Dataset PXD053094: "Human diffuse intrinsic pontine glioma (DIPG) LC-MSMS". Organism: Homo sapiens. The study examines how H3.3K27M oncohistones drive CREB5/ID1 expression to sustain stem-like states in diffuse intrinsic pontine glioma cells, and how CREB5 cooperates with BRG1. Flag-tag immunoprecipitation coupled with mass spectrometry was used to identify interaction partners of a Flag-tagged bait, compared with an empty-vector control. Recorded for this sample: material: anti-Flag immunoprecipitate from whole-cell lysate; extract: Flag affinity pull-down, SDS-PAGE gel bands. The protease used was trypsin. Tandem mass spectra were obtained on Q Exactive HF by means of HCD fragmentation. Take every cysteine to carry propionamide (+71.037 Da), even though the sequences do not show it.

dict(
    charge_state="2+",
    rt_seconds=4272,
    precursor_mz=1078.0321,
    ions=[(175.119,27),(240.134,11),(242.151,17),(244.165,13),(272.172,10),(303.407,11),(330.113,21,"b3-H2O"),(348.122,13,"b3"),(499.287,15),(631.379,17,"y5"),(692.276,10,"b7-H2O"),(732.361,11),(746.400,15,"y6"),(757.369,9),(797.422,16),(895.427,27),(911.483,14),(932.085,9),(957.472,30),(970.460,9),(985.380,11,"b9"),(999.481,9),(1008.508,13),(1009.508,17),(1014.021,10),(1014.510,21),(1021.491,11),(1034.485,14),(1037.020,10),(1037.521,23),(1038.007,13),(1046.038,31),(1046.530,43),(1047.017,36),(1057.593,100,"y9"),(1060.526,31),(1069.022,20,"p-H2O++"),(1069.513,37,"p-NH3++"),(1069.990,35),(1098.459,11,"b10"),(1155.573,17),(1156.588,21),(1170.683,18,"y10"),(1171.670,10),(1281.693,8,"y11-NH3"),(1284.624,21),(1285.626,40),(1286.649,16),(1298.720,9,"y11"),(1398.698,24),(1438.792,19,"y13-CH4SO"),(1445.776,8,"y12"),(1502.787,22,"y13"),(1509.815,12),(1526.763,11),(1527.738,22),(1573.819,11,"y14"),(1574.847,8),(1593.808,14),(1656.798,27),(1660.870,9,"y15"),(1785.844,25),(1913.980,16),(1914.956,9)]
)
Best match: EAM[Oxidation]FSAGM[Oxidation]QLPTLDEINKK (99%)
Modified residues: oxidation on M3 and oxidation on M8
Precursor error: +7.4 ppm
Intensity explained: 30%
Cleavages seen: 10 of 18
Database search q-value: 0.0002
Measured neutral mass: 2154.050 Da
Residues the ladder does not order: E1-M3, P11-L13, E15-K19